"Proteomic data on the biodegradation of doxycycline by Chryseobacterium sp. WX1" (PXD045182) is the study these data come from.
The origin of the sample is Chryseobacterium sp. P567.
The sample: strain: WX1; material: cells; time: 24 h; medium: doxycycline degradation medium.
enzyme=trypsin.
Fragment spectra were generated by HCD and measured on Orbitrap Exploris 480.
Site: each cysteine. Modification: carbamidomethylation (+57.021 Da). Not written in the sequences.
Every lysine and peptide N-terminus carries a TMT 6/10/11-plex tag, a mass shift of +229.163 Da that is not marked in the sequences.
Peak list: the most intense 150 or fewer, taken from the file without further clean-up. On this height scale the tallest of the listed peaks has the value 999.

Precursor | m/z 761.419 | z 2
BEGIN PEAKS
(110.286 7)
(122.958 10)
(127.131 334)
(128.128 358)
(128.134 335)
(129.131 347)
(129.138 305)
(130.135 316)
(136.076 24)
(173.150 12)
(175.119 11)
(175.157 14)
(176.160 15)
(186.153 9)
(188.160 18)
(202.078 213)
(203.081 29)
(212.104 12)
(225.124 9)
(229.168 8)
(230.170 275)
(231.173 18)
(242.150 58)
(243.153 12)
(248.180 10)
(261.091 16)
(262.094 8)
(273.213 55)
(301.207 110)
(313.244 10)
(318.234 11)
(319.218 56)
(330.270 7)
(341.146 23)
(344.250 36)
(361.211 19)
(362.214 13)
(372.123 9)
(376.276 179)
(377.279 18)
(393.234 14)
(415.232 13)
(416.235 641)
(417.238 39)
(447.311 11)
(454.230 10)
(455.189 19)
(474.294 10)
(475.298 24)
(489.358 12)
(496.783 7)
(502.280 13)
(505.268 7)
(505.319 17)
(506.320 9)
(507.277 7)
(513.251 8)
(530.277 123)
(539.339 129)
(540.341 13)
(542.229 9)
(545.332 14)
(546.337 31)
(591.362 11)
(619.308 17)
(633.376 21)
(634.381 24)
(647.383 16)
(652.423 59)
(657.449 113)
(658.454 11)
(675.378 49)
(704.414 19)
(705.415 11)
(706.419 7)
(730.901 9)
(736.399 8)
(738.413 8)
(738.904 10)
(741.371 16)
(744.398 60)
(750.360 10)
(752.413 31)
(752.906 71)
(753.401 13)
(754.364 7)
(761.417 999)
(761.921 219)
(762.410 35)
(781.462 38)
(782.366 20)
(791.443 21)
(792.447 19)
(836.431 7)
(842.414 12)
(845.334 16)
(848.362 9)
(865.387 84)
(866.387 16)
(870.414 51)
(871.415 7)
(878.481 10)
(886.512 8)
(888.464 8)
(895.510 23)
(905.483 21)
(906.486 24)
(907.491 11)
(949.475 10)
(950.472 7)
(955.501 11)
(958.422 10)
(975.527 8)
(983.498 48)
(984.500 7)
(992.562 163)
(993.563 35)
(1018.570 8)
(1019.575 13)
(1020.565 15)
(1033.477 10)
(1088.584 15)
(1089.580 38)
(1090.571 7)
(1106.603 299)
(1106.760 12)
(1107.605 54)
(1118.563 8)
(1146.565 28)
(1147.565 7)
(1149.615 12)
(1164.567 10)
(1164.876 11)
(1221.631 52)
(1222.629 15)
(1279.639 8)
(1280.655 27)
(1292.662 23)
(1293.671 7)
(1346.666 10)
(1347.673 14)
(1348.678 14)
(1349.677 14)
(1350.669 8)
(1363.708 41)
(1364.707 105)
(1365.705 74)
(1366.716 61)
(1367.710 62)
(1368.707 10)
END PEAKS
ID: AN[Deamidated]NPNEIYK
Confidence in the match: 99%
Alternatives: none
PTMs: deamidation on N2 | Formula: C62[13C]8H110N14[15N]2O21 | Theoretical neutral mass: 1520.8241 Da | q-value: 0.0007 | Stretches of unproven order: none
Peaks accounted for: 127.131 (tag reporter), 128.128 (tag reporter), 128.134 (tag reporter), 129.131 (tag reporter), 129.138 (tag reporter), 130.135 (tag reporter), 136.076 (immonium Y), 212.104 (internal NP), 230.170 (intact tag), 231.173 (intact tag iso1), 273.213 (a1), 301.207 (b1), 341.146 (internal PNE), 376.276 (y1), 377.279 (y1 iso1), 416.235 (b2), 417.238 (b2 iso1), 454.230 (internal PNEI), 455.189 (internal NPNE), 496.783 (y6(2+)), 502.280 (a3), 513.251 (b3-NH3), 530.277 (b3), 539.339 (y2), 540.341 (y2 iso1), 652.423 (y3), 741.371 (b5), 752.413 (precursor-H2O(2+)), 752.906 (precursor-NH3(2+)), 753.401 (precursor-NH3(2+) iso1), 761.417 (precursor(2+)), 761.921 (precursor(2+) iso1), 781.462 (y4), 870.414 (b6), 871.415 (b6 iso1), 878.481 (y5-NH3), 895.510 (y5), 955.501 (a7), 975.527 (y6-NH3), 983.498 (b7), 984.500 (b7 iso1), 992.562 (y6), 993.563 (y6 iso1), 1089.580 (y7-NH3), 1106.603 (y7), 1107.605 (y7 iso1), 1118.563 (a8), 1146.565 (b8), 1147.565 (b8 iso1), 1221.631 (y8), 1222.629 (y8 iso1)